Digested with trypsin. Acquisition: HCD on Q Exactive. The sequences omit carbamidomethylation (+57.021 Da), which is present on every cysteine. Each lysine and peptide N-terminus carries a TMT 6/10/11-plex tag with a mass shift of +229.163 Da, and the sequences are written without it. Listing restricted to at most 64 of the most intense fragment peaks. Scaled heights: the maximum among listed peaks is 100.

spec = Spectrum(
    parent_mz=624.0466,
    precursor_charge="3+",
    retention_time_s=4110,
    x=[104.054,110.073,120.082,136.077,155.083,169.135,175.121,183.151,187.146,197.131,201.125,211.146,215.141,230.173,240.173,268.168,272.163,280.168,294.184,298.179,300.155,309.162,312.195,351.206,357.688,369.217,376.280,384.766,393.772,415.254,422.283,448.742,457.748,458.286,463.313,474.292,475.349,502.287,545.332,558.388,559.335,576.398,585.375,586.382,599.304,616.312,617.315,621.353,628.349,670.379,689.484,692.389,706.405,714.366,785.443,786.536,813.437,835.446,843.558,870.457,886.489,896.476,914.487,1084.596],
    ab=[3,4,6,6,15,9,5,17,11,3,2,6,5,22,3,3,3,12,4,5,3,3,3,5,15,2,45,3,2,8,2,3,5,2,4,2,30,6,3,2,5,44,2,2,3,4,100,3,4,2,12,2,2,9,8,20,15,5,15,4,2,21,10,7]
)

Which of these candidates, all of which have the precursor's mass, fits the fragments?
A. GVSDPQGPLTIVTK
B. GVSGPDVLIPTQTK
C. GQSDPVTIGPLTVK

Answer: C, GQSDPVTIGPLTVK.

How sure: very high, 99%
Fragment annotation: int GP 155.083 | int PV-CO 169.135 | int PL-CO 183.151 | int TI-CO 187.146 | int PV 197.131 | int VT 201.125 | int PL 211.146 | int TI 215.141 | intact tag 230.173 | int IGP 268.168 | int TIG 272.163 | int PVT-H2O 280.168 | int PLT-H2O 294.184 | int PVT 298.179 | int PLT 312.195 | int TIGP 369.217 | y1 376.280 | y5-H2O²⁺ 384.766 | y5²⁺ 393.772 | b2 415.254 | y6²⁺ 422.283 | a3 474.292 | y2 475.349 | b3 502.287 | y3-H2O 558.388 | y3 576.398 | b4-H2O 599.304 | b4 617.315 | y4 689.484 | b5 714.366 | a6 785.443 | y5 786.536 | b6 813.437 | y6 843.558 | a7 886.489 | b7-H2O 896.476 | b7 914.487 | b9 1084.596